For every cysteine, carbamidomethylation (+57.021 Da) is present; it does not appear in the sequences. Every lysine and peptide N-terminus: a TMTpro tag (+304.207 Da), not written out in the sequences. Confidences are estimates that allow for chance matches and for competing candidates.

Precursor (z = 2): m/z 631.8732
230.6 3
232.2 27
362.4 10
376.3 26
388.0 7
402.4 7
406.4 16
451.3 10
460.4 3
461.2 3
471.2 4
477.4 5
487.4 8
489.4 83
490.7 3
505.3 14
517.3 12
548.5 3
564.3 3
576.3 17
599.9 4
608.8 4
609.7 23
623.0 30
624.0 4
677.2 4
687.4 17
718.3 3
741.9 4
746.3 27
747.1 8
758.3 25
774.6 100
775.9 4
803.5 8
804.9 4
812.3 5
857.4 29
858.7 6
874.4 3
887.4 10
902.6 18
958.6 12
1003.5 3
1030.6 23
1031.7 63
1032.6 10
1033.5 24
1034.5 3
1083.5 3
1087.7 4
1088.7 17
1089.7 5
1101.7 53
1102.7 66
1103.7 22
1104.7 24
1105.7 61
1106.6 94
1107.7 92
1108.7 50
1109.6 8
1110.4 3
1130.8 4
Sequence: TVAGIGVEGR (0.99)
Theoretical neutral mass: 1261.7315 Da | Precursor mass error: +0.3 ppm | Matched intensity: 28% | Species: Mus musculus | Residues whose order the peaks leave open: G4-I5
Fragment ions:
230.6 3 none
232.2 27 y2
362.4 10 none
376.3 26 none
388.0 7 none
402.4 7 none
406.4 16 b1
451.3 10 none
460.4 3 y4
461.2 3 none
471.2 4 none
477.4 5 a2
487.4 8 b2-H2O
489.4 83 none
490.7 3 none
505.3 14 b2
517.3 12 y5
548.5 3 a3
564.3 3 none
576.3 17 b3
599.9 4 none
608.8 4 none
609.7 23 none
623.0 30 p-H2O²⁺
624.0 4 none
677.2 4 none
687.4 17 y7
718.3 3 none
741.9 4 none
746.3 27 b5
747.1 8 none
758.3 25 y8
774.6 100 none
775.9 4 none
803.5 8 b6
804.9 4 none
812.3 5 none
857.4 29 y9
858.7 6 none
874.4 3 none
887.4 10 none
902.6 18 b7
958.6 12 none
1003.5 3 none
1030.6 23 none
1031.7 63 b8
1032.6 10 b8 M+1
1033.5 24 none
1034.5 3 none
1083.5 3 none
1087.7 4 none
1088.7 17 b9
1089.7 5 b9 M+1
1101.7 53 none
1102.7 66 none
1103.7 22 none
1104.7 24 none
1105.7 61 none
1106.6 94 none
1107.7 92 none
1108.7 50 none
1109.6 8 none
1110.4 3 none
1130.8 4 none

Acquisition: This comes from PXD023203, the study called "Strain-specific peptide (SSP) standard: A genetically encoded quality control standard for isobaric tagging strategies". Species sampled: Mus musculus. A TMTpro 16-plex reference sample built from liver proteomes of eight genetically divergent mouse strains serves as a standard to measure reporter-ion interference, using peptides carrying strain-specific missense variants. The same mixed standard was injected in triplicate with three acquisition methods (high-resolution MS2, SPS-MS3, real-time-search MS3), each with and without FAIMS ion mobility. Peptides were produced with trypsin as the protease. Instrument: Orbitrap Eclipse; fragmentation: CID. Fragment masses are of low resolution, good to about 0.5 m/z.